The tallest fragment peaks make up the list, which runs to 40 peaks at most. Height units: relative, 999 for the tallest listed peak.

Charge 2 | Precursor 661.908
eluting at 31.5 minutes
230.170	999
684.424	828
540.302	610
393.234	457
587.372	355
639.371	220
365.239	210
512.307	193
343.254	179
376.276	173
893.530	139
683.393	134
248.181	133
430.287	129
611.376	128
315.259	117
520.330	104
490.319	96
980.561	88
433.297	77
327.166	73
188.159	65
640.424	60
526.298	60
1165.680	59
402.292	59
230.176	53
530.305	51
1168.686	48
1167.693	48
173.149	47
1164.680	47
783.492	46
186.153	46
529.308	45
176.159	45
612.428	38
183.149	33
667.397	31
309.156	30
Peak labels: 230.170: intact tag | 315.259: a1 | 343.254: b1 | 376.276: y1 | 402.292: a2 | 430.287: b2 | 433.297: y2 | 520.330: y3 | 612.428: a4 | 640.424: b4 | 683.393: y4 | 893.530: y6 | 980.561: y7
Peptide matches:
- (+229.16)-LSPIYSGK(+229.16): confident
Chemical formula: C56[13C]8H105N11[15N]2O16
Theoretical neutral mass: 1321.8011 Da
Matched intensity: 36%
Cleavages seen: 6 of 7
Protein's organism: Rattus norvegicus
Neutral mass: 1321.801 Da
Order taken from the database: P3-I4

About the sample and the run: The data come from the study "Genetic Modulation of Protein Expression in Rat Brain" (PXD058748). The material is from Rattus norvegicus. The sample: material: whole brain. Protein cleavage by trypsin. Data were collected with HCD fragmentation on Orbitrap Fusion.